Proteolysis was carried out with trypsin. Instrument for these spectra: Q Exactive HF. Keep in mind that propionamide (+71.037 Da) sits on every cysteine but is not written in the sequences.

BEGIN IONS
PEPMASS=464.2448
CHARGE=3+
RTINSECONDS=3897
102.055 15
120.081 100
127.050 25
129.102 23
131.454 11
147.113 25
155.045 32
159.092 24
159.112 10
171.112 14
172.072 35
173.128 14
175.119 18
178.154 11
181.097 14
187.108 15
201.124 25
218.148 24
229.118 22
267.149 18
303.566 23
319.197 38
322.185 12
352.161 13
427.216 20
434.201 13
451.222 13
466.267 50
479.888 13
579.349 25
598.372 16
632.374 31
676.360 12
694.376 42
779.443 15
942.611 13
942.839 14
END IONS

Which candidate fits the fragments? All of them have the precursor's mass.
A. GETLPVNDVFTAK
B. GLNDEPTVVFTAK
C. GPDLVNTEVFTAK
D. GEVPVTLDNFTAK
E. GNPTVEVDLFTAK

Best fit: E
In terms of matched b and y ions, the counts are 4 for A, 5 for B, 5 for C, 4 for D and 7 for E.

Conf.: 0.99
Fragment annotation: 102.06 (immonium E); 120.08 (immonium F); 129.10 (y_1-H2O); 147.11 (y_1); 155.05 (b_2-NH3); 172.07 (b_2); 201.12 (y_2-NH3); 218.15 (y_2); 229.12 (internal VE); 319.20 (y_3); 352.16 (b_4-H2O); 427.22 (internal PTVE); 466.27 (y_4); 579.35 (y_5); 676.36 (y_6-H2O); 694.38 (y_6)